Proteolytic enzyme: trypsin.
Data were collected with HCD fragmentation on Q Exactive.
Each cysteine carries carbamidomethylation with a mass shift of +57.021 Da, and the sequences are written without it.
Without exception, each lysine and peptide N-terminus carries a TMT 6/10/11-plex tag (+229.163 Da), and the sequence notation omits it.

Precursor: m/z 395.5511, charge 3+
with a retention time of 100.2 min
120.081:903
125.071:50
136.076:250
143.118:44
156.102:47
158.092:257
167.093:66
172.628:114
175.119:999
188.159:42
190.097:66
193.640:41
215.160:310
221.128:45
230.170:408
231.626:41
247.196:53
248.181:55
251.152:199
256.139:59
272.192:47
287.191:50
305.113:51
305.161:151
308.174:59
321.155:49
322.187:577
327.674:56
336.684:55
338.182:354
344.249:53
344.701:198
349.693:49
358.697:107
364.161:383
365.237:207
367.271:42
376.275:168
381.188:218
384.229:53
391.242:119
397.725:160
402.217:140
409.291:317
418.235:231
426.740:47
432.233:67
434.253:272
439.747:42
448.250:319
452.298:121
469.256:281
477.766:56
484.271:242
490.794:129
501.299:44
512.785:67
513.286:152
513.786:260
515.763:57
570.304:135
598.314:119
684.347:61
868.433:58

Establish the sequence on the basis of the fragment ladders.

The precursor at m/z 395.5511, charge 3+, has a neutral mass of 1183.631 Da.

y-ion ladder, read starting at the C-terminus, from H2O plus a proton (19.018):
y1 175.119: +156.101 = R
y2 322.187: +147.068 = F
y3 469.256: +147.069 = F
y4 570.304: +101.048 = T
y5 684.347: +114.043 = N
Gap from the last y ion to MH+: 500.29 = a gap (could be D + R, after taking off the terminal +229.16, in either order)

That gives [gap 500.29]NTFFR; these steps do not settle the rest.

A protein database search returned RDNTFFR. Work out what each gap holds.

- (+229.16)-RD: calculated 500.291, observed 500.29
Total: 1183.630 Da calculated, 1183.631 Da from the precursor.

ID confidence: 99%
Peak annotations: y1 = 175.119, y2 = 322.187, y3 = 469.256, y4 = 570.304, y5 = 684.347, b1++ = 193.640, b2 = 501.299, b2++ = 251.152, b3++ = 308.174, b4++ = 358.697, b5++ = 432.233, y1-NH3 = 158.092, y2-NH3 = 305.161, b2-NH3 = 484.271, b3-NH3 = 598.314, b4-H2O++ = 349.693, immonium F = 120.081, cleaved tag = 230.170